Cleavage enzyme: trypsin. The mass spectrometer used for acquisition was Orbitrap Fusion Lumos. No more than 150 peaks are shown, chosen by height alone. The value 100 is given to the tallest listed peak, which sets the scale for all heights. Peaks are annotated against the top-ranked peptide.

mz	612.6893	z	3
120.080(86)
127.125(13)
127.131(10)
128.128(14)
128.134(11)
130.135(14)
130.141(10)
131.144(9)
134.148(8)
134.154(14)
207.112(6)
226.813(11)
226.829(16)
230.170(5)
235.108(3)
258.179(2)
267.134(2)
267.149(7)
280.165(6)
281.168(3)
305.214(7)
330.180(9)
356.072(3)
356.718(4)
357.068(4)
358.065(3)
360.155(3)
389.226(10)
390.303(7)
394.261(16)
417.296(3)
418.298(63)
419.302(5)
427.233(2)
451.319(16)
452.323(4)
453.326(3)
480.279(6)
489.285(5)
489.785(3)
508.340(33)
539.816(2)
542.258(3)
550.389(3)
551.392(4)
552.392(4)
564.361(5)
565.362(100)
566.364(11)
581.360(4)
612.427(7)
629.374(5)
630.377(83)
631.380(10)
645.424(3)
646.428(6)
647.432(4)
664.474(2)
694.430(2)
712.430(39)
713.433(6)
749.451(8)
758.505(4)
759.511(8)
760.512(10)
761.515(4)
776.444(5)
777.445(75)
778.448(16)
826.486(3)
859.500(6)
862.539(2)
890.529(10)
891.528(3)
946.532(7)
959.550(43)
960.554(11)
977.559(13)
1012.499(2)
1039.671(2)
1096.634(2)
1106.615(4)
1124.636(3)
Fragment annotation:
mz,ion
451.319,y1
508.340,y2
565.362,y3
712.430,y4
356.718,y4²⁺
859.500,y5
946.532,y6
418.298,b1
630.377,b3
777.445,b4
890.529,b5
977.559,b6
1124.636,b7
959.550,b6-H2O
1106.615,b7-H2O
390.303,a1
749.451,a4
862.539,a5
1096.634,a7
207.112,internal-SF-CO
235.108,internal-SF
360.155,internal-PDF
120.080,imm F
305.214,cleaved tag
127.125,reporter ion
127.131,reporter ion
128.128,reporter ion
128.134,reporter ion
130.135,reporter ion
130.141,reporter ion
131.144,reporter ion
134.148,reporter ion
134.154,reporter ion
419.302,b1 M+1
452.323,y1 M+1
566.364,y3 M+1
631.380,b3 M+1
713.433,y4 M+1
778.448,b4 M+1
891.528,b5 M+1
960.554,b6-H2O M+1
Candidate: (+304.21)-LPDFLSFFGGK(+304.21)
Estimated probability: 99%
Monoisotopic mass: 1835.0479 Da | Error: -1.0 ppm | Intensity explained: 79% | Bonds covered: 9 of 10 | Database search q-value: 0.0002 | Observed mass: 1835.046 Da | Order not fixed by the main ion series: P2-D3